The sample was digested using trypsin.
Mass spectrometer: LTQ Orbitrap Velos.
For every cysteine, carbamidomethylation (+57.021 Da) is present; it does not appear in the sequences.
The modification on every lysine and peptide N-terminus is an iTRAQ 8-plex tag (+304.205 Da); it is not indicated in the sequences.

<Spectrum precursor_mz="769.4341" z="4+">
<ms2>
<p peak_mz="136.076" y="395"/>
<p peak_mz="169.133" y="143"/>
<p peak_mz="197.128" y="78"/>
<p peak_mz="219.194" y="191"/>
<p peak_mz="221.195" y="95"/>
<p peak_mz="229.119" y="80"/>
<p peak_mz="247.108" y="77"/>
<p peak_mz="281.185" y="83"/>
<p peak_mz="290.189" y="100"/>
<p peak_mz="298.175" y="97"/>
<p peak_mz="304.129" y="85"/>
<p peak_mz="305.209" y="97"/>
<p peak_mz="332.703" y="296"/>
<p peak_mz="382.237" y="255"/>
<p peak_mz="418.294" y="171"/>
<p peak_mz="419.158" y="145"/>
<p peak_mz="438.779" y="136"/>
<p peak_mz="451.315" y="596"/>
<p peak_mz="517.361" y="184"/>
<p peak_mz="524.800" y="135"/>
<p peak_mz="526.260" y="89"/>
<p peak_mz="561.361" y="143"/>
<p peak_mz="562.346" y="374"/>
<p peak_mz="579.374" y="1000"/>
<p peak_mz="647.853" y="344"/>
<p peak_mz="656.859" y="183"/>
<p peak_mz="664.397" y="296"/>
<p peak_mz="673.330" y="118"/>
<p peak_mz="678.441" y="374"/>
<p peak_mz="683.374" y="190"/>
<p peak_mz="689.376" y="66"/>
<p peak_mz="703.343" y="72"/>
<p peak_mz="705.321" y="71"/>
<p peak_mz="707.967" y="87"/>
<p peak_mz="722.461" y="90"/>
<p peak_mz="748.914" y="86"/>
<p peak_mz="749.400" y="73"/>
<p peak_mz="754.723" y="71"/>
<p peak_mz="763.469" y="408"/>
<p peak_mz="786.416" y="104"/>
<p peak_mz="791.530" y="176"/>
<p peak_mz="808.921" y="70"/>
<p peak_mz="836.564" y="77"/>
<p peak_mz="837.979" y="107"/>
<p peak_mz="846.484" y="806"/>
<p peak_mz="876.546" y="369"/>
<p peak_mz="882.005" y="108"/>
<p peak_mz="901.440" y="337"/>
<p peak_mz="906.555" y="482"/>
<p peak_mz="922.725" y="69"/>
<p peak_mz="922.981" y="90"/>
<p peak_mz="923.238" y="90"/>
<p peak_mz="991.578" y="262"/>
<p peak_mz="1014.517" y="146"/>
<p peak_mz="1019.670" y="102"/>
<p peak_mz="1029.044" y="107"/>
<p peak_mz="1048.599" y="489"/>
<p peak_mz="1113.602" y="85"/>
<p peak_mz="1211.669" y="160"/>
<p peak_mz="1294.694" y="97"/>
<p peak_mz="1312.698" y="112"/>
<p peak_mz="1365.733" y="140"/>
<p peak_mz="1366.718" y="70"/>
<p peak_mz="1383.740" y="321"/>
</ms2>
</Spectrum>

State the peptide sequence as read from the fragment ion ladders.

The precursor has m/z 769.4341 and charge 4+, which gives a neutral mass of 3073.707 Da.

y series, C-terminal end first, starting from the mass of water plus a proton (19.018):
y1 451.315: +432.297 = K(+304.21)
y2 579.374: +128.059 = Q
y3 678.441: +99.067 = V
y4 791.530: +113.089 = L/I
y5 906.555: +115.025 = D
Last y ion to whole peptide (MH+): 2168.16 = an unassigned stretch

The b series goes from the N-terminus, and its starting value is a proton (1.007):
b1 418.294: +417.287 = L/I with the terminal +304.21
b2 517.361: +99.067 = V
b3 664.397: +147.036 = M(+15.99)
b4 763.469: +99.072 = V
b5 876.546: +113.077 = L/I
b6 991.578: +115.032 = D
b7 1048.599: +57.021 = G
b8 1211.669: +163.070 = Y
b9 1312.698: +101.029 = T
b10 1383.740: +71.042 = A

The complement of y 906.555 lies 785.43 from b 1383.740: an unassigned stretch

Combined: LVM(+15.99)VLDGYTA<gap 785.43>DLVQK. These steps give only the mass of each gap. Leu and Ile weigh the same, so both are written L.

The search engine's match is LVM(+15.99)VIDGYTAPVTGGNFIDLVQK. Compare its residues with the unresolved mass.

- PVTGGNFI: calculated 785.407, observed 785.43
Total: 3073.698 Da calculated, 3073.707 Da from the precursor.

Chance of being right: 99%
Annotated peaks:
136.076	imm Y
169.133	int(PV-CO)
197.128	int(PV)
229.119	int(ID)
247.108	int(VM(+15.99))
290.189	y2^2
298.175	int(PVT)
305.209	whole tag
418.294	b1
451.315	y1
517.361	b2
526.260	int(PVTGGN)
561.361	y2-H2O
562.346	y2-NH3
579.374	y2
664.397	b3
678.441	y3
689.376	y10-NH3^2
763.469	b4
791.530	y4
837.979	y13-NH3^2
846.484	y13^2
876.546	b5
882.005	y14^2
906.555	y5
991.578	b6
1048.599	b7
1211.669	b8
1294.694	b9-H2O
1312.698	b9
1365.733	b10-H2O
1383.740	b10